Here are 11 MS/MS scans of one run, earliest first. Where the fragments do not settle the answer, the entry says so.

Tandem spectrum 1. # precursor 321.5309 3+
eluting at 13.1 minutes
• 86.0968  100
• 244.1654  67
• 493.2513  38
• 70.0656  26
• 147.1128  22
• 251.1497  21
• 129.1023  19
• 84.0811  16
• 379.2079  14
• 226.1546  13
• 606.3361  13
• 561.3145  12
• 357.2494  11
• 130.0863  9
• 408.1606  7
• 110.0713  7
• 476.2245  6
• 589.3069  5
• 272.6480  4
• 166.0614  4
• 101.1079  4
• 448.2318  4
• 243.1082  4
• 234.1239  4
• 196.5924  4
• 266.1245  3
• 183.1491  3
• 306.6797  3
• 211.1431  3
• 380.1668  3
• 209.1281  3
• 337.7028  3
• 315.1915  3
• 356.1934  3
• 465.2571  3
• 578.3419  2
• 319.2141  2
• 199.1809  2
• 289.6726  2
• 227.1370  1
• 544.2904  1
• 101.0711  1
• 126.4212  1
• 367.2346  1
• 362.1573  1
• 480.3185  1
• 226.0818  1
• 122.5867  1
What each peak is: 147.1128 [y(1)]; 244.1654 [y(2)]; 122.5867 [y(2)²⁺]; 357.2494 [y(3)]; 251.1497 [b(2)]; 379.2079 [b(3)]; 493.2513 [b(4)]; 606.3361 [b(5)]; 129.1023 [y(1)-H2O]; 130.0863 [y(1)-NH3]; 226.1546 [y(2)-H2O]; 227.1370 [y(2)-NH3]; 476.2245 [b(4)-NH3]; 589.3069 [b(5)-NH3]; 465.2571 [a(4)]; 578.3419 [a(5)]; 183.1491 [LP-CO internal]; 211.1431 [LP internal]; 243.1082 [QN internal]; 266.1245 [HQ internal]; 356.1934 [QNL internal]; 380.1668 [HQN internal]; 70.0656 [immonium P]; 84.0811 [immonium K-NH3]; 86.0968 [immonium L/I]; 101.0711 [immonium Q]; 101.1079 [immonium K]; 110.0713 [immonium H]
Suggested sequence: IHQNLLPK
Probability: 0.99
Modified residues: none
Monoisotopic mass: 961.5709 Da
Bond coverage: 6 of 7
Stretches of unproven order: I1-H2

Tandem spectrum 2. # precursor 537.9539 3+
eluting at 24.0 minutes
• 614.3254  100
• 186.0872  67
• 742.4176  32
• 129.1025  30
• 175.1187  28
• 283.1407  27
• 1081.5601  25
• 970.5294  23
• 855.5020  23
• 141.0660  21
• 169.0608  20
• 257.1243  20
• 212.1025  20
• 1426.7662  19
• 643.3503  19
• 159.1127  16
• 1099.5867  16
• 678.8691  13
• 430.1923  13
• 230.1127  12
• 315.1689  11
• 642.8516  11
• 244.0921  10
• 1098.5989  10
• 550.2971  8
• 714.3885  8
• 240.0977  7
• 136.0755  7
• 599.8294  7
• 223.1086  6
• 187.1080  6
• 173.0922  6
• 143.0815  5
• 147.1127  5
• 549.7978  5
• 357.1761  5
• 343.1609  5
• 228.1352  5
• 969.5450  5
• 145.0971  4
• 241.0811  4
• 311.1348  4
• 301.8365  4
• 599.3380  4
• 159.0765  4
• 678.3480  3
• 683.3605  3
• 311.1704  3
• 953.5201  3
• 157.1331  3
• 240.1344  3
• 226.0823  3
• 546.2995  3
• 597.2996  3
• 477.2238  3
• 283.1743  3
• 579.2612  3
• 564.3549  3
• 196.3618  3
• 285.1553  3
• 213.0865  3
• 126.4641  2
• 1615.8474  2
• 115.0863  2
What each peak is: 175.1187 [y(1)]; 614.3254 [y(5)]; 742.4176 [y(6)]; 855.5020 [y(7)]; 970.5294 [y(8)]; 1098.5989 [y(9)]; 549.7978 [y(9)²⁺]; 599.3380 [y(10)²⁺]; 642.8516 [y(11)²⁺]; 1426.7662 [y(13)]; 186.0872 [b(2)]; 257.1243 [b(3)]; 597.2996 [y(5)-NH3]; 1081.5601 [y(9)-NH3]; 169.0608 [b(2)-NH3]; 240.0977 [b(3)-NH3]; 311.1348 [b(4)-NH3]; 115.0863 [AA-CO internal]; 141.0660 [AS-H2O internal]; 143.0815 [AA internal]; 159.0765 [AS internal]; 159.1127 [SV-CO internal]; 187.1080 [SV internal]; 212.1025 [AAS-H2O internal]; 228.1352 [VQ internal]; 230.1127 [AAS internal]; 244.0921 [QN[Deamidated] internal]; 315.1689 [SVQ internal]; 343.1609 [VQN[Deamidated] internal]; 357.1761 [QN[Deamidated]I internal]; 430.1923 [SVQN[Deamidated] internal]
Suggested sequence: ANAASVQN[Deamidated]IKPQVDR
Probability: 0.95
Modified residues: deamidation on N8
Monoisotopic mass: 1610.8376 Da
Bond coverage: 10 of 14
Protein match: Adenosylhomocysteinase (SMACR_03032, A0A8S8ZTV9)
Stretches of unproven order: A1-N2, P11-D14

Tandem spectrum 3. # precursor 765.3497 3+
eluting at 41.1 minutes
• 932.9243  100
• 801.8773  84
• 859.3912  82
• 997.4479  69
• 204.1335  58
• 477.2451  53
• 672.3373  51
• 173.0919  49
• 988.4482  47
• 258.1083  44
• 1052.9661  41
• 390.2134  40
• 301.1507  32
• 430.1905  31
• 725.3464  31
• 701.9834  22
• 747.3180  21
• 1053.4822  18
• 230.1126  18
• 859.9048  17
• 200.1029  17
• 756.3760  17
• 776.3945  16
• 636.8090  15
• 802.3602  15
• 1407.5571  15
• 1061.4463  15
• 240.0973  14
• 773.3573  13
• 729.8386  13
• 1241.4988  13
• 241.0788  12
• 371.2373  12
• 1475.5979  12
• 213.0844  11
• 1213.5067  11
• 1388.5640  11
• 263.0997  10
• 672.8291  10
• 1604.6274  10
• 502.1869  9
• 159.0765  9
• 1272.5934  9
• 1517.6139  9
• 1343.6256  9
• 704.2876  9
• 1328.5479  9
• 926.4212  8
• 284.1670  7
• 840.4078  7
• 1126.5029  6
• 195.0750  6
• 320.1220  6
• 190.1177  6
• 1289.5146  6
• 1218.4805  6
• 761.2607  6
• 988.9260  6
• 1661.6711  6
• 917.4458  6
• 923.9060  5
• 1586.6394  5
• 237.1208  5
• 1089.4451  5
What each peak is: 204.1335 [y(2)]; 390.2134 [y(3)]; 477.2451 [y(4)]; 776.3945 [y(7)]; 672.3373 [y(13)²⁺]; 801.8773 [y(16)²⁺]; 859.3912 [y(17)²⁺]; 932.9243 [y(18)²⁺]; 997.4479 [y(19)²⁺]; 173.0919 [b(2)]; 301.1507 [b(3)]; 430.1905 [b(4)]; 988.4482 [y(19)-H2O²⁺]; 988.9260 [y(19)-NH3²⁺]; 1052.9661 [y(20)-NH3²⁺]; 200.1029 [AQ internal]; 213.0844 [PD internal]; 230.1126 [QE-CO internal]; 240.0973 [QE-H2O internal]; 258.1083 [QE internal]; 263.0997 [FD internal]; 320.1220 [FDG internal]
Suggested sequence: TAQEFDGSDAGARPDEAVSWGK
Probability: 0.99
Modified residues: none
Monoisotopic mass: 2293.0247 Da
Bond coverage: 10 of 21
Protein match: Deoxyhypusine synthase (SMACR_04154, A0A8S8ZKH6)
Stretches of unproven order: T1-A2, G7-D9, A10-D15, E16-V18, G21-K22

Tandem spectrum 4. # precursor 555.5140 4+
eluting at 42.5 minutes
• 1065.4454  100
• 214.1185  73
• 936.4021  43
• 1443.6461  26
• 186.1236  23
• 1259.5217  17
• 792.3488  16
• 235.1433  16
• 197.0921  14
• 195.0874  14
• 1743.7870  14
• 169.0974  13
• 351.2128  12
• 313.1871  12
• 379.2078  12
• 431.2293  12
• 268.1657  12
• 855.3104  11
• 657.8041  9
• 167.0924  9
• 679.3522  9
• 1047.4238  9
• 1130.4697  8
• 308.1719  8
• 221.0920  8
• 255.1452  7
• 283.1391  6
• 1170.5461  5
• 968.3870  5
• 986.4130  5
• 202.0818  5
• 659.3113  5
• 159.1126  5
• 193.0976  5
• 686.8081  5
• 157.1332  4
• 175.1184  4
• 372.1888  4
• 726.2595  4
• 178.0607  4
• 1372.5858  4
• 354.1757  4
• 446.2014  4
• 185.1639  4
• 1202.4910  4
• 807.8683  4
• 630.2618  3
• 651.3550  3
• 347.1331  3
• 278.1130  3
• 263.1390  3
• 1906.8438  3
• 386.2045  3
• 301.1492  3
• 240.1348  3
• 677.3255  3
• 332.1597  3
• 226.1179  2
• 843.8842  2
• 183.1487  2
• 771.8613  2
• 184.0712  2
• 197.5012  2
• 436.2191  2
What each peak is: 175.1184 [y(1)]; 855.3104 [y(6)]; 968.3870 [y(7)]; 1065.4454 [y(8)]; 1202.4910 [y(9)]; 1259.5217 [y(10)]; 630.2618 [y(10)²⁺]; 686.8081 [y(11)²⁺]; 1443.6461 [y(12)]; 771.8613 [y(13)²⁺]; 843.8842 [y(15)²⁺]; 1743.7870 [y(16)]; 1906.8438 [y(17)]; 214.1185 [b(2)]; 313.1871 [b(3)]; 677.3255 [b(7)]; 1047.4238 [y(8)-H2O]; 197.0921 [b(2)-NH3]; 659.3113 [b(7)-H2O]; 186.1236 [a(2)]; 167.0924 [GH-CO internal]; 184.0712 [GGS-H2O internal]; 193.0976 [YG-CO internal]; 195.0874 [GH internal]; 202.0818 [GGS internal]; 221.0920 [YG internal]; 235.1433 [VY-CO internal]; 263.1390 [VY internal]; 268.1657 [PLG internal]; 278.1130 [YGG internal]; 301.1492 [GGSV internal]; 308.1719 [IGH internal]; 379.2078 [AIGH internal]
Suggested sequence: VNVYGGSVAIGHPLGC[Glutathione]SGAR
Probability: 0.85
Also possible: something unlisted [0.15]
Modified residues: glutathionylation on C16
Monoisotopic mass: 2218.0259 Da
Bond coverage: 13 of 19
Protein match: acetyl-CoA C-acetyltransferase (SMACR_05789, A0A8S8ZIR3)
Stretches of unproven order: V1-N2, G6-S7, G15-A19

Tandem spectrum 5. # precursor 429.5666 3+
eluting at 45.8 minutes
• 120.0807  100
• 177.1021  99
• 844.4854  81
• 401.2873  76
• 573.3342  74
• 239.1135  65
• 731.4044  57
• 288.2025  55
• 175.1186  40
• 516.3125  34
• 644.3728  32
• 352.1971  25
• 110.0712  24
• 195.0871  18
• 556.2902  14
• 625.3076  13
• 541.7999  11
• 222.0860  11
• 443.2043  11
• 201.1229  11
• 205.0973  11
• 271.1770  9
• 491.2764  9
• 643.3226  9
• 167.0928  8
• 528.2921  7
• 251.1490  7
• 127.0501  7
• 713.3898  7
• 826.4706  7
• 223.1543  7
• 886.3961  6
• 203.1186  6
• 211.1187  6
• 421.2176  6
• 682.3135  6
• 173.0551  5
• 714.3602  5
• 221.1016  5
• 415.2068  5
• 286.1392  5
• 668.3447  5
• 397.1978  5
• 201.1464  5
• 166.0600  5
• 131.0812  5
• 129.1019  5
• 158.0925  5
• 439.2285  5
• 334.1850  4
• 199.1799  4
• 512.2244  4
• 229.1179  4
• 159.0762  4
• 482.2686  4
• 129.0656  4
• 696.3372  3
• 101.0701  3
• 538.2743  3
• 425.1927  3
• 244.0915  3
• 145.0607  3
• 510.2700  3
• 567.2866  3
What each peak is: 175.1186 [y(1)]; 288.2025 [y(2)]; 401.2873 [y(3)]; 201.1464 [y(3)²⁺]; 516.3125 [y(4)]; 573.3342 [y(5)]; 644.3728 [y(6)]; 731.4044 [y(7)]; 844.4854 [y(8)]; 491.2764 [y(9)²⁺]; 541.7999 [y(10)²⁺]; 205.0973 [b(2)]; 443.2043 [b(4)]; 556.2902 [b(5)]; 643.3226 [b(6)]; 714.3602 [b(7)]; 886.3961 [b(9)]; 158.0925 [y(1)-NH3]; 271.1770 [y(2)-NH3]; 713.3898 [y(7)-H2O]; 826.4706 [y(8)-H2O]; 482.2686 [y(9)-H2O²⁺]; 425.1927 [b(4)-H2O]; 538.2743 [b(5)-H2O]; 625.3076 [b(6)-H2O]; 696.3372 [b(7)-H2O]; 177.1021 [a(2)]; 415.2068 [a(4)]; 528.2921 [a(5)]; 101.0701 [AG-CO internal]; 129.0656 [AG internal]; 131.0812 [SA-CO internal]; 145.0607 [GD-CO internal]; 159.0762 [SA internal]; 173.0551 [GD internal]; 201.1229 [LS internal]; 211.1187 [TH-CO internal]; 221.1016 [TH-H2O internal]; 223.1543 [HL-CO internal]; 229.1179 [DL internal]; 239.1135 [TH internal]; 244.0915 [AGD internal]; 251.1490 [HL internal]; 286.1392 [GDL internal]; 334.1850 [THL-H2O internal]; 352.1971 [THL internal]; 439.2285 [THLS internal]; 110.0712 [immonium H]; 120.0807 [immonium F]
Suggested sequence: GFTHLSAGDLLR
Probability: 0.99
Modified residues: none
Monoisotopic mass: 1285.6779 Da
Bond coverage: 10 of 11
Protein match: Uridylate kinase (SMACR_00632, A0A8S8ZXP7)
Stretches of unproven order: G1-F2

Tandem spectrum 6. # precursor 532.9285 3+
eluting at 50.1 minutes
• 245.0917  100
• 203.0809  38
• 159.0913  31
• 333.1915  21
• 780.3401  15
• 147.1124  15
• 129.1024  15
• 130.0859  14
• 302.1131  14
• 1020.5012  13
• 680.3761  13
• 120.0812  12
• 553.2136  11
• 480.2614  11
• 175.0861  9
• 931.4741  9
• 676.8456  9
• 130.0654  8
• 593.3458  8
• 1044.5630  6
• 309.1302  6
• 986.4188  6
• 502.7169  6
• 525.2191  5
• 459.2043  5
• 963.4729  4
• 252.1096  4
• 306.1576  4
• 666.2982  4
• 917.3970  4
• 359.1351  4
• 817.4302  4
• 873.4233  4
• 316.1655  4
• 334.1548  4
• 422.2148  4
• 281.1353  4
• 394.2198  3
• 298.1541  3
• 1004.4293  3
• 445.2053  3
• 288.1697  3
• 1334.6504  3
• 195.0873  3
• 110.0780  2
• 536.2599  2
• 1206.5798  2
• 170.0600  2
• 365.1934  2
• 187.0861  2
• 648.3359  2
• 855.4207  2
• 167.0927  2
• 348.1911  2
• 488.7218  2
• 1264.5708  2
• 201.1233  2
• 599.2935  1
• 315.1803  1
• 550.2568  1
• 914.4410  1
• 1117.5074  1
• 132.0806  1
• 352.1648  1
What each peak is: 147.1124 [y(1)]; 333.1915 [y(2)]; 480.2614 [y(3)]; 593.3458 [y(4)]; 680.3761 [y(5)]; 817.4302 [y(6)]; 931.4741 [y(7)]; 1044.5630 [y(8)]; 648.3359 [y(11)²⁺]; 676.8456 [y(12)²⁺]; 245.0917 [b(2)]; 302.1131 [b(3)]; 359.1351 [b(4)]; 553.2136 [b(6)]; 666.2982 [b(7)]; 780.3401 [b(8)]; 917.3970 [b(9)]; 459.2043 [b(9)²⁺]; 1004.4293 [b(10)]; 502.7169 [b(10)²⁺]; 1117.5074 [b(11)]; 1264.5708 [b(12)]; 129.1024 [y(1)-H2O]; 130.0859 [y(1)-NH3]; 315.1803 [y(2)-H2O]; 316.1655 [y(2)-NH3]; 914.4410 [y(7)-NH3]; 986.4188 [b(10)-H2O]; 550.2568 [b(11)-H2O²⁺]; 525.2191 [a(6)]; 167.0927 [GH-CO internal]; 195.0873 [GH internal]; 201.1233 [SL internal]; 252.1096 [NH internal]; 306.1576 [FW-CO internal]; 309.1302 [GGGH internal]; 334.1548 [FW internal]; 348.1911 [SLF internal]; 365.1934 [HIN internal]; 422.2148 [GHIN internal]; 120.0812 [immonium F]; 159.0913 [immonium W]
Suggested sequence: FN[Ammonia-loss]GGGHINHSLFWK
Probability: 0.75
Also possible: something unlisted [0.25]

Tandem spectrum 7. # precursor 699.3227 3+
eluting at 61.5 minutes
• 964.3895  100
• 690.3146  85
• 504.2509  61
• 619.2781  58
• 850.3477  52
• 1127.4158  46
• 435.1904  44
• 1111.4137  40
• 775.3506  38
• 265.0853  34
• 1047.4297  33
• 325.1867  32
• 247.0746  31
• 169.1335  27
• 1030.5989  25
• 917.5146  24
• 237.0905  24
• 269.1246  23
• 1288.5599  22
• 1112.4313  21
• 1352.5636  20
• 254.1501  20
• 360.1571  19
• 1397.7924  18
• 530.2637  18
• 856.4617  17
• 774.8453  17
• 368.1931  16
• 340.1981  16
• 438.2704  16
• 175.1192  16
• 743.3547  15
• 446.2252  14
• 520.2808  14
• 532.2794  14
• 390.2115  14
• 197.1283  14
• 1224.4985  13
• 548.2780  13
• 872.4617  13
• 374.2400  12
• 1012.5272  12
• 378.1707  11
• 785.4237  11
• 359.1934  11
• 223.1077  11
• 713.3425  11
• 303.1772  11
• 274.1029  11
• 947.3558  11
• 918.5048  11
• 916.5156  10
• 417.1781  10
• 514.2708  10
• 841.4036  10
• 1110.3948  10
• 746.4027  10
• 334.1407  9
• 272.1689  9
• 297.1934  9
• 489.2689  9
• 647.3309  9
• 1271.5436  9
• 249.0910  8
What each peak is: 175.1192 [y(1)]; 303.1772 [y(3)]; 390.2115 [y(4)]; 504.2509 [y(5)]; 619.2781 [y(6)]; 690.3146 [y(7)]; 850.3477 [y(8)]; 964.3895 [y(9)]; 1127.4158 [y(10)]; 249.0910 [b(2)]; 532.2794 [b(5)]; 785.4237 [b(8)]; 856.4617 [b(9)]; 947.3558 [y(9)-NH3]; 1110.3948 [y(10)-NH3]; 514.2708 [b(5)-H2O]; 254.1501 [PVG internal]; 325.1867 [PVGA internal]; 438.2704 [PVGAI internal]
Suggested sequence: M[Oxidation]TLGLPVGAIM[Dioxidation]NC[Carbamidomethyl]ADNSGAR
Probability: 0.90
Modified residues: oxidation on M1, dioxidation on M11 and carbamidomethylation on C13
Monoisotopic mass: 2094.9496 Da
Bond coverage: 13 of 19
Protein match: 60S ribosomal protein L23 (SMACR_00562, A0A8S8ZX71)
Stretches of unproven order: M1-T2, L3-L5, P6-G8, G18-A19

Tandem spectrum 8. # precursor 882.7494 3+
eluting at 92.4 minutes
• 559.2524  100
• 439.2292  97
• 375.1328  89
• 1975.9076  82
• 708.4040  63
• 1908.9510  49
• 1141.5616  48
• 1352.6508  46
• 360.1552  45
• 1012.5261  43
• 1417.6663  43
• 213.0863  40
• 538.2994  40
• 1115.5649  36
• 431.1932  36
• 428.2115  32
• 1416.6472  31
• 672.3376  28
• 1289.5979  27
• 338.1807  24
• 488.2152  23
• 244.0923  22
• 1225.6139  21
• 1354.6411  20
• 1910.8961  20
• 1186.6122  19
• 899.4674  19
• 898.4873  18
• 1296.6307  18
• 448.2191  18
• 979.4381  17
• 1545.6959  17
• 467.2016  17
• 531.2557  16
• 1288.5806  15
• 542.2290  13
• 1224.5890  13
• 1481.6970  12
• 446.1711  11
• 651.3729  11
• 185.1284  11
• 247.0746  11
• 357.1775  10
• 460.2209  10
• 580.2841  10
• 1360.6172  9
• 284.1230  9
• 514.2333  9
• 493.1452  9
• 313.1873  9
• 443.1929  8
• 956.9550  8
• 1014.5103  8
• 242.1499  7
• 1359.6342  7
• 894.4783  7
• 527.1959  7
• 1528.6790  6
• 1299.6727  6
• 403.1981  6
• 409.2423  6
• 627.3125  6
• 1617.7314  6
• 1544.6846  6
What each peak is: 338.1807 [y(2)]; 439.2292 [y(3)]; 538.2994 [y(4)]; 651.3729 [y(5)]; 708.4040 [y(6)]; 898.4873 [y(7)]; 1012.5261 [y(8)]; 1141.5616 [y(9)]; 1288.5806 [y(10)]; 1359.6342 [y(11)]; 1416.6472 [y(12)]; 247.0746 [b(2)]; 375.1328 [b(3)]; 488.2152 [b(4)]; 559.2524 [b(5)]; 672.3376 [b(6)]; 1352.6508 [y(12)-CH4SO]; 1910.8961 [y(17)-CH4SO]; 979.4381 [y(17)-NH3²⁺]; 542.2290 [b(5)-NH3]; 460.2209 [a(4)]; 531.2557 [a(5)]; 185.1284 [IA internal]; 213.0863 [PD internal]; 242.1499 [QI internal]; 244.0923 [DQ internal]; 313.1873 [QIA internal]; 357.1775 [DQI internal]; 360.1552 [PDF internal]; 428.2115 [DQIA internal]; 431.1932 [PDFA internal]
Suggested sequence: MDQIAIPDFAQGAM[Oxidation]ENW[Trp->Kynurenin]GLVTYR
Probability: 0.90
Modified residues: oxidation on M14 and oxidation to kynurenine on W17
Monoisotopic mass: 2645.2254 Da
Bond coverage: 16 of 22
Protein match: Aminopeptidase (SMACR_00380, A0A8S8ZP02)
Stretches of unproven order: M1-D2, P7-Q11, Y22-R23

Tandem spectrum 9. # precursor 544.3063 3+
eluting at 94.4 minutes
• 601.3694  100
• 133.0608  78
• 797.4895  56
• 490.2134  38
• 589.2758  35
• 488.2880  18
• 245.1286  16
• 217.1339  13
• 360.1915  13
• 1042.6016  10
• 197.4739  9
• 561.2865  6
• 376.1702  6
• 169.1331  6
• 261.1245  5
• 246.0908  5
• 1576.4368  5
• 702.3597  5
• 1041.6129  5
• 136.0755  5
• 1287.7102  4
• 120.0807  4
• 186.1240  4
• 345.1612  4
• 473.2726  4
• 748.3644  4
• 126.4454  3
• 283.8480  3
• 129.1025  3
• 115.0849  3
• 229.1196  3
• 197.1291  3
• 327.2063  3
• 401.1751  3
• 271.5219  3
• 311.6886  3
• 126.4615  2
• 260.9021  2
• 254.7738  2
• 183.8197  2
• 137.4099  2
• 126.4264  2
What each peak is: 133.0608 [y(1)]; 488.2880 [b(4)]; 601.3694 [b(5)]; 797.4895 [b(7)]; 1041.6129 [b(9)]; 229.1196 [y(2)-NH3]; 169.1331 [PV-CO internal]; 197.1291 [PV internal]; 217.1339 [PF-CO internal]; 245.1286 [PF internal]; 246.0908 [MN internal]; 261.1245 [PY internal]; 345.1612 [MNV internal]; 360.1915 [PYV internal]; 376.1702 [PFM internal]; 473.2726 [PYVL internal]; 490.2134 [PFMN internal]; 589.2758 [PFMNV internal]; 702.3597 [PFMNVL internal]; 120.0807 [immonium F]; 136.0755 [immonium Y]
Suggested sequence: KPYVLPVPFMNVLN
Probability: 0.90
Modified residues: none
Monoisotopic mass: 1629.8953 Da
Bond coverage: 5 of 13
Protein match: Enolase (SMACR_00379, A0A8S8ZQ61)
Stretches of unproven order: K1-V4, P6-V7, P8-F9, M10-L13

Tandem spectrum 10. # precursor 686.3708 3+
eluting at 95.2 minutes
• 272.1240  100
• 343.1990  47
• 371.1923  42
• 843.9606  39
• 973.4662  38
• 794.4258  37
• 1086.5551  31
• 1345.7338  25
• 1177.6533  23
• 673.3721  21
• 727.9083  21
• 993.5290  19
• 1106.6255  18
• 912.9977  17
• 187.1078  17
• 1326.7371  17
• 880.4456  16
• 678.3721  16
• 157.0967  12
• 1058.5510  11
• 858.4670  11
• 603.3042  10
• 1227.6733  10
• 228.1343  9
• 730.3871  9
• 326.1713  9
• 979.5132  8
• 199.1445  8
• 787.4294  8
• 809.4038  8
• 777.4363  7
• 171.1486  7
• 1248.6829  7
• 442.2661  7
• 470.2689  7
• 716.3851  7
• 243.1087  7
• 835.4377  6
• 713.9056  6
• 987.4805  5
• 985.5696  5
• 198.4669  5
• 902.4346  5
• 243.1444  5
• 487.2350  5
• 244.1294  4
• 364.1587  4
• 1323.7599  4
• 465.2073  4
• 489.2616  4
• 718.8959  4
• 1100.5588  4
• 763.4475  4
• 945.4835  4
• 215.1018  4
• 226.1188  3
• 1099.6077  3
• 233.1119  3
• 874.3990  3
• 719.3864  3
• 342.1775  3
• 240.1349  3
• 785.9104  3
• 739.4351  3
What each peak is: -
Suggested sequence: none found

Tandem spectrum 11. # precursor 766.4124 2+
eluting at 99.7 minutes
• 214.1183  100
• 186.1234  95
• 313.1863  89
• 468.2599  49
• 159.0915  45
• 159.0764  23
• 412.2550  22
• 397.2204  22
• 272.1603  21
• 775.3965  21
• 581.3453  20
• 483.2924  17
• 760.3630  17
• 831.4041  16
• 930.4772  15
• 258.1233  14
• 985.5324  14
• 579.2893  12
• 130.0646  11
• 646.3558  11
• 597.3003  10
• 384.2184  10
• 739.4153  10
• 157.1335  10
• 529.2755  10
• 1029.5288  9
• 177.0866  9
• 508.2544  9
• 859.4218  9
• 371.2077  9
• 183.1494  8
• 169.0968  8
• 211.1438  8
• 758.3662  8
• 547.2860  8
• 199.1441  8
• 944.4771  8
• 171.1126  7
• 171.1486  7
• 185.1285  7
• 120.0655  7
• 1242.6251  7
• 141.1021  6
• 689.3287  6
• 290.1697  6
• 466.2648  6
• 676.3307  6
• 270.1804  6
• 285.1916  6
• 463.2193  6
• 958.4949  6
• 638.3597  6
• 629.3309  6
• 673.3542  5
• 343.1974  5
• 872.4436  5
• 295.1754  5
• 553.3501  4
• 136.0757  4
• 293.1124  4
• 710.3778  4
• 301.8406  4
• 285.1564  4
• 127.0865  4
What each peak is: 120.0655 [y(1)]; 177.0866 [y(2)]; 290.1697 [y(3)]; 547.2860 [y(5)]; 214.1183 [b(2)]; 313.1863 [b(3)]; 412.2550 [b(4)]; 483.2924 [b(5)]; 646.3558 [b(6)]; 775.3965 [b(7)]; 872.4436 [b(8)]; 985.5324 [b(9)]; 159.0764 [y(2)-H2O]; 272.1603 [y(3)-H2O]; 343.1974 [y(4)-H2O]; 529.2755 [y(5)-H2O]; 739.4153 [y(7)-H2O]; 295.1754 [b(3)-H2O]; 466.2648 [b(5)-NH3]; 629.3309 [b(6)-NH3]; 758.3662 [b(7)-NH3]; 186.1234 [a(2)]; 285.1916 [a(3)]; 157.1335 [AI-CO internal]; 171.1126 [VA internal]; 171.1486 [VV-CO internal]; 183.1494 [PI-CO internal]; 185.1285 [AI internal]; 199.1441 [VV internal]; 211.1438 [PI internal]; 258.1233 [WA internal]; 270.1804 [VVA internal]; 293.1124 [YE internal]; 371.2077 [IWA internal]; 397.2204 [PIW internal]; 463.2193 [VAYE internal]; 468.2599 [PIWA internal]; 581.3453 [PIWAI internal]; 136.0757 [immonium Y]; 159.0915 [immonium W]
Suggested sequence: NVVVAYEPIWAIGT
Probability: 0.99
Modified residues: none
Monoisotopic mass: 1530.8082 Da
Bond coverage: 11 of 13
Protein match: Triosephosphate isomerase (SMACR_02004, A0A8S8ZJU5)
Stretches of unproven order: N1-V2, W10-A11

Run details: The sample originates from Sordaria macrospora. Recorded for this sample: strain: R19027 (wild type); genotype: wild type; genome: PRJNA391581; material: mycelium; time: 7 days; medium: BMM liquid medium; method: trypsin digestion, pH 8. The proteins underwent trypsin digestion.